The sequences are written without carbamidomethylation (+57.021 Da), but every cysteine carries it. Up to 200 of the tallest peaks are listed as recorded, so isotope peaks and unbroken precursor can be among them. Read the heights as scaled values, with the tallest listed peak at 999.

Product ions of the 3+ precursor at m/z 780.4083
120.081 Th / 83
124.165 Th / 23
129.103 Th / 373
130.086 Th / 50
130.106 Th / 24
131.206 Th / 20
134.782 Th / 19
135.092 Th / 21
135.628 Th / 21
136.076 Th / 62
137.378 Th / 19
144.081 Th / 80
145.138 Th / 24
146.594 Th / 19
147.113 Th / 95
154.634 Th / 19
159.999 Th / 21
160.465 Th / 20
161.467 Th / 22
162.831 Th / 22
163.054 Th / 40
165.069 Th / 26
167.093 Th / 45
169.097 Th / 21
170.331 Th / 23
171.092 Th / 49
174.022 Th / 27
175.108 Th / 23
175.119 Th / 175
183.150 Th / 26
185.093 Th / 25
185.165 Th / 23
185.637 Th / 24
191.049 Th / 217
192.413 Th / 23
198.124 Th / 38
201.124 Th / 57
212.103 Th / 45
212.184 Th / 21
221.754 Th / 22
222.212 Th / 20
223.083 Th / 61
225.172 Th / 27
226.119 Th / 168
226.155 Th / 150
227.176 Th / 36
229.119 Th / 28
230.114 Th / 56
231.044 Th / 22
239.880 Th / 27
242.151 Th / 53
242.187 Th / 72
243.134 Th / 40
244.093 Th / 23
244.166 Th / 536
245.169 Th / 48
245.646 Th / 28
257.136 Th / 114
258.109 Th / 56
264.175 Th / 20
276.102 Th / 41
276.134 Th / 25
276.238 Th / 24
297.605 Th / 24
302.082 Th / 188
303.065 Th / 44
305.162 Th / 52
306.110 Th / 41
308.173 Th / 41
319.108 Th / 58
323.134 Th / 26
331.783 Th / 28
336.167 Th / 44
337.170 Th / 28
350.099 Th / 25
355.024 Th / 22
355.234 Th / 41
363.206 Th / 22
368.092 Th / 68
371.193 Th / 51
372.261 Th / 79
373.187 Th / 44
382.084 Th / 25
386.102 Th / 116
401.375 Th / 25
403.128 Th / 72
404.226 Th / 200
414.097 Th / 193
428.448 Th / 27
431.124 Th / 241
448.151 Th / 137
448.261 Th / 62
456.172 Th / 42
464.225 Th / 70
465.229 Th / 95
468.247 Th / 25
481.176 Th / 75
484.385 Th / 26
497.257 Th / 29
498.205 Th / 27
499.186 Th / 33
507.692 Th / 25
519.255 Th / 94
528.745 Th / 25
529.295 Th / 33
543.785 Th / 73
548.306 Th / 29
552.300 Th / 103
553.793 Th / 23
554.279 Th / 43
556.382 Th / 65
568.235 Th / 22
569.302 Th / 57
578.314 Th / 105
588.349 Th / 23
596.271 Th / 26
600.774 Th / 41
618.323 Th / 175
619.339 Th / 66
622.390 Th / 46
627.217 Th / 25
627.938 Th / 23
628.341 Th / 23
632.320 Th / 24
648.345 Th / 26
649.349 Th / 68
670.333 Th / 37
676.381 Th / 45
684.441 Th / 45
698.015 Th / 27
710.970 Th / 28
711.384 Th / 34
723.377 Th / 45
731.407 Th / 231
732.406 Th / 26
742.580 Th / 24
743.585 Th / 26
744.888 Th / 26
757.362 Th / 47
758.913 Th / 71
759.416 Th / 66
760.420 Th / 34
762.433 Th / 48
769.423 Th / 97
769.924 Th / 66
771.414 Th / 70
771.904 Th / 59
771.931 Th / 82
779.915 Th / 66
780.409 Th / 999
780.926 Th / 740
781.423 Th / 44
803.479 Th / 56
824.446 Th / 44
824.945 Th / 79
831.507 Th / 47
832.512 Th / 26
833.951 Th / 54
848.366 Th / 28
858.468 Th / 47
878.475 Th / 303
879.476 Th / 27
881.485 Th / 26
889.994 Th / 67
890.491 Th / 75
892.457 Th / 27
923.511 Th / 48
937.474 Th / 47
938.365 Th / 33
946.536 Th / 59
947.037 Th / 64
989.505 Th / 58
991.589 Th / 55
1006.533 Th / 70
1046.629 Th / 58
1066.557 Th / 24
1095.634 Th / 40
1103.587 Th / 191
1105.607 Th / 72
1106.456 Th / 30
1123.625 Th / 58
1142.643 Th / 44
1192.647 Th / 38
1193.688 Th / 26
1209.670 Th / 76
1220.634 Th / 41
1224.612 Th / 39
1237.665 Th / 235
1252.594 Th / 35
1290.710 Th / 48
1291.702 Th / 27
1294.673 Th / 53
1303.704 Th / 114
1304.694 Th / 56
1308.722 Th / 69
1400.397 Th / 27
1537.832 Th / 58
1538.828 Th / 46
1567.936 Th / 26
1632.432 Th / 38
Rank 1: [+43.0058]-M[+15.9949]QELLQTQDFSKFQALKPK
Assignment confidence: firm
Elemental formula: C104H167N27O32S
Calculated monoisotopic mass: 2338.1991 Da
Mass error: +1.7 ppm
Protein: EH domain-containing protein 1 (EHD1, Q9H4M9)
Protein's organism: Homo sapiens
Measured neutral mass: 2338.203 Da
Stretches of unproven order: L5-Q6, T7-Q8, D9-F10, S11-K12, A15-L16
What each peak is:
780.409: p^3
244.166: y2
129.103: y1-H2O
431.124: b3-NH3
191.049: b1
302.082: b2-NH3
226.155: y2-H2O
448.151: b3
769.423: y13^2
147.113: y1
120.081: Imm-F
824.945: y14-NH3^2
372.261: y3
890.491: y15^2 isotope
1308.722: y11
889.994: y15^2
769.924: y13^2 isotope
556.382: y5
947.037: y16^2 isotope
946.536: y16^2
319.108: b2
1537.832: y13
1046.629: y9
371.193: internal QEL
130.086: y1-NH3
1290.710: y11-H2O
245.169: y2 isotope
831.507: y7
1538.828: y13 isotope
684.441: y6
824.446: y14-H2O^2
355.234: y3-NH3
163.054: a1
881.485: y15-NH3^2
832.512: y7 isotope
130.106: y1-H2O isotope
588.349: y10-H2O^2
363.206: internal FSK

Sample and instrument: The sample is from Homo sapiens. Recorded for this sample: clinical group: histologically normal; time: adult; material: natural killer cells; extract: basic reversed-phase peptide fractionation; method: basic reversed-phase fractionation, LTQ Orbitrap Elite; fraction: 28. Enzymatic digestion was performed using trypsin. The experiment used HCD for fragmentation.